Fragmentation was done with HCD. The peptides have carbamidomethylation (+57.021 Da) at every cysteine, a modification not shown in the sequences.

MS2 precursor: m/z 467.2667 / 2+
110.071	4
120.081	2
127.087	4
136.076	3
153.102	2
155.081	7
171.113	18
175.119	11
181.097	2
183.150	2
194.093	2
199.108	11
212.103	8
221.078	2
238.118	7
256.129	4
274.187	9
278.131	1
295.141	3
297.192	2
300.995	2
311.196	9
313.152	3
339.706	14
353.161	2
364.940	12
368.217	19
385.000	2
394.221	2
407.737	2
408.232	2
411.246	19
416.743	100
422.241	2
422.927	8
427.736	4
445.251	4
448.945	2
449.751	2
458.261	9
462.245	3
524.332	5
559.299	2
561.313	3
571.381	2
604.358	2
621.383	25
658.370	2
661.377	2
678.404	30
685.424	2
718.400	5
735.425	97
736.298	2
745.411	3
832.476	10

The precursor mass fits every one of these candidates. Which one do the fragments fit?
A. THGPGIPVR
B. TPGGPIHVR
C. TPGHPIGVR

B
Matched b and y ions by option: 4 for A, 15 for B and 10 for C.

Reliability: 99%
Peak annotations: immonium H (110.07), internal PG-CO (127.09), internal PG (155.08), a2 (171.11), y1 (175.12), b2-H2O (181.10), b2 (199.11), internal PGG (212.10), b3-H2O (238.12), b3 (256.13), y2 (274.19), b4-H2O (295.14), y5 2+ (311.20), b4 (313.15), y6 2+ (339.71), y7 2+ (368.22), y3-NH3 (394.22), y8-NH3 2+ (408.23), y3 (411.25), y8 2+ (416.74), internal PGGPI (422.24), prec-H2O 2+ (458.26), y4 (524.33), internal PGGPIH (559.30), y5-NH3 (604.36), y5 (621.38), y6-NH3 (661.38), y6 (678.40), y7-NH3 (718.40), y7 (735.43), y8 (832.48)